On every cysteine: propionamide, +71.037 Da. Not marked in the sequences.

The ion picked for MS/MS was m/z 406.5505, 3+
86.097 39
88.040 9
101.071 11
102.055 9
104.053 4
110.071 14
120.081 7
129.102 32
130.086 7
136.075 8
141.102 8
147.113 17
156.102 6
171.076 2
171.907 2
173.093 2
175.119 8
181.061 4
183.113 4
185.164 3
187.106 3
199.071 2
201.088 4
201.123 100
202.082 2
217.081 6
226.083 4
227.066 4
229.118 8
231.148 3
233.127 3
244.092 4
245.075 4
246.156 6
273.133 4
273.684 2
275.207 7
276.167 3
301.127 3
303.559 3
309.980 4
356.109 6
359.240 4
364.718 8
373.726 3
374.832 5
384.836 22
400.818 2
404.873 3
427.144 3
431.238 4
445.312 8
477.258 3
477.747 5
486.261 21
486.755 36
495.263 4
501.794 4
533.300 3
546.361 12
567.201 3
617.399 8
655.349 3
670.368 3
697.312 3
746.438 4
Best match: DIQDEATGLKK 0.99
Calculated monoisotopic mass: 1216.6299 Da; Share of listed intensity explained: 67%
Assignments:
201.123	a(2)
86.097	imm L/I
486.755	y(9)-NH3^2
129.102	y(1)-H2O
486.261	y(9)-H2O^2
147.113	y(1)
546.361	y(5)
101.071	imm Q
88.040	a(1)
102.055	imm E
229.118	b(2)
617.399	y(6)
445.312	y(4)
364.718	y(7)-H2O^2
130.086	y(1)-NH3
275.207	y(2)
217.081	DE-CO internal
201.088	EA internal
431.238	y(8)^2
746.438	y(7)
227.066	DE-H2O internal
495.263	y(9)^2
245.075	DE internal
244.092	QD internal
373.726	y(7)^2
273.684	y(5)^2
173.093	AT internal

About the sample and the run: Organism of origin: Bos taurus. Recorded for this sample: strain: German Holstein; material: kidney cortex and medulla; medium: total mixed ration, 15% crude protein. Digestion was done with trypsin. Run on Q Exactive HF.